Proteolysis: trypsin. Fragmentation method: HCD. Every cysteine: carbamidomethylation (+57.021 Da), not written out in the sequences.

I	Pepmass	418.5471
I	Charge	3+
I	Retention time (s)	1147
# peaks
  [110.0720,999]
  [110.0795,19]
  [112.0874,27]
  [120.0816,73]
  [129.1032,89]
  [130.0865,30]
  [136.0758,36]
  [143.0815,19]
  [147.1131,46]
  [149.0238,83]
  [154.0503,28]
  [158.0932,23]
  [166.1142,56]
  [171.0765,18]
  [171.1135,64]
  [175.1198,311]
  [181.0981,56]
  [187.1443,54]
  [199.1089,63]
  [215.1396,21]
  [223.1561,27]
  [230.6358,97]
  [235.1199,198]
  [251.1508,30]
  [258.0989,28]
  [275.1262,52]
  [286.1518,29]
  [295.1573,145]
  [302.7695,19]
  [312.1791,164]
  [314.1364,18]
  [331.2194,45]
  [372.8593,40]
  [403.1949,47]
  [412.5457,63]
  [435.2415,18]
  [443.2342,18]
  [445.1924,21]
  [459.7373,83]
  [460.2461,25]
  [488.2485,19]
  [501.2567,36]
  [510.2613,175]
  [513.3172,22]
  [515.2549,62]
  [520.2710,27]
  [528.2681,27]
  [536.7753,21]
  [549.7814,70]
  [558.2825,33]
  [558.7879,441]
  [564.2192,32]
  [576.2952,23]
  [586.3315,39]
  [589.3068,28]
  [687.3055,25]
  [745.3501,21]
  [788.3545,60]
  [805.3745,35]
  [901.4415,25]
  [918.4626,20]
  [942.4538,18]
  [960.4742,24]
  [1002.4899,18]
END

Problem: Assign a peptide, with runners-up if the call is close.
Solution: HPTITDEERR
Conf.: 99%

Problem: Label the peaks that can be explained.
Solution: 110.0720 H immonium, 112.0874 R-NH3 immonium, 158.0932 y1-NH3+, 166.1142 y2++, 171.1135 PT-CO internal, 175.1198 y1+, 181.0981 PT-H2O internal, 187.1443 TI-CO internal, 199.1089 PT internal, 215.1396 TI internal, 230.6358 y3++, 235.1199 b2+, 286.1518 y4-H2O++, 295.1573 y4++, 331.2194 y2+, 372.8593 y9+++, 403.1949 y6++, 412.5457 prec-H2O+++, 443.2342 y3-NH3+, 459.7373 y7++, 501.2567 y8-H2O++, 510.2613 y8++, 528.2681 PTITD internal, 549.7814 y9-H2O++, 558.7879 y9++, 589.3068 y4+, 687.3055 y5-NH3+, 788.3545 y6-NH3+, 901.4415 y7-NH3+, 918.4626 y7+, 1002.4899 y8-NH3+